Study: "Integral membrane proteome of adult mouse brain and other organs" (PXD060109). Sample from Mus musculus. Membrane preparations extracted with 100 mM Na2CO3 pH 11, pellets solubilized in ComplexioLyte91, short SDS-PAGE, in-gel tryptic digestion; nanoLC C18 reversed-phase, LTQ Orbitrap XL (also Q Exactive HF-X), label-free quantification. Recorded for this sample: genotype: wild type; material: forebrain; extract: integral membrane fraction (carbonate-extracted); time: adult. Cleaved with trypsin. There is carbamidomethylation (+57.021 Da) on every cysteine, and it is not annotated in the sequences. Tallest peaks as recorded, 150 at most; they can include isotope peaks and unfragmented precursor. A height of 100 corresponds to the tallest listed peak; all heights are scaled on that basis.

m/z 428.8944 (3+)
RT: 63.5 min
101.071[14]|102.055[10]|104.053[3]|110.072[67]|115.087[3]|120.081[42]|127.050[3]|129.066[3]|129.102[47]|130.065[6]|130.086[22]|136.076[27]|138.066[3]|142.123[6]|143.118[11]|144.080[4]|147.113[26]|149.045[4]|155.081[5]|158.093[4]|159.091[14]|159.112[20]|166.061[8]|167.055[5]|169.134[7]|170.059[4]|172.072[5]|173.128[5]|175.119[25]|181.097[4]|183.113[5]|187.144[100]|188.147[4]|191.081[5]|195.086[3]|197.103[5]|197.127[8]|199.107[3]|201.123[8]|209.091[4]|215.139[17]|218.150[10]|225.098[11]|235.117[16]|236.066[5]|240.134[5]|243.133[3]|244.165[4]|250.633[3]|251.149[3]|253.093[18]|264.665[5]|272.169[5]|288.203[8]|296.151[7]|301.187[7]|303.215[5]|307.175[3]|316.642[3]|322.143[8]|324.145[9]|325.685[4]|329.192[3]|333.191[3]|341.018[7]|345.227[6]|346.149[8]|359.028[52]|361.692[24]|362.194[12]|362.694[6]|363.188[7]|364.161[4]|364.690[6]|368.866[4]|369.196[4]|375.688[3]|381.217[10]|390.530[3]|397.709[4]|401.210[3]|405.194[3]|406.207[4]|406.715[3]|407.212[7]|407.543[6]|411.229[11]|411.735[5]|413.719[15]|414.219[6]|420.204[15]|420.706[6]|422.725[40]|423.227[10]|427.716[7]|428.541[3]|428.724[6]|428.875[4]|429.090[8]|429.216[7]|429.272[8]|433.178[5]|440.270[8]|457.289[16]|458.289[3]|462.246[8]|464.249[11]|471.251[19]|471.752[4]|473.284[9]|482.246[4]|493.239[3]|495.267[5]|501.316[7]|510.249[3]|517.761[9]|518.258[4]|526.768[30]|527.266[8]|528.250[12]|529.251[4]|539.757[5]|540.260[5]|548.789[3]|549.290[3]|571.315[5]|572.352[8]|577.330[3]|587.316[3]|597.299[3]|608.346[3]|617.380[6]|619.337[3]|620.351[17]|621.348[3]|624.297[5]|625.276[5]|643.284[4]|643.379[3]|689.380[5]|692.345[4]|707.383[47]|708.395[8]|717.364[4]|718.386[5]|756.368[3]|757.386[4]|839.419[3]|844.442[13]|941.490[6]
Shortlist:
1. TIEPHSFQGLR, 99%
Modified residues: none
Molecular formula: C57H89N17O17
Calculated mass: 1283.6622 Da
Mass error: -0.7 ppm
Matched intensity: 41%
Bonds covered: 9 of 10
Taxon: Mus musculus
Annotation: Q immonium (101.071), E immonium (102.055), H immonium (110.072), F immonium (120.081), y1-NH3 (158.093), y1 (175.119), a2 (187.144), a2 isotope (188.147), HS-CO internal (197.103), b2-H2O (197.127), b2 (215.139), HS internal (225.098), PH internal (235.117), IE internal (243.133), y2 (288.203), y3 (345.227), EPH-H2O internal (346.149), EPH internal (364.161), y7-H2O^2 (413.719), y7-H2O^2 isotope (414.219), y7^2 (422.725), y7^2 isotope (423.227), y8-H2O^2 (462.246), y8^2 (471.251), y8^2 isotope (471.752), y4 (473.284), y9-H2O^2 (526.768), y9-H2O^2 isotope (527.266), y5 (620.351), y5 isotope (621.348), y6 (707.383), y7 (844.442), y8 (941.490)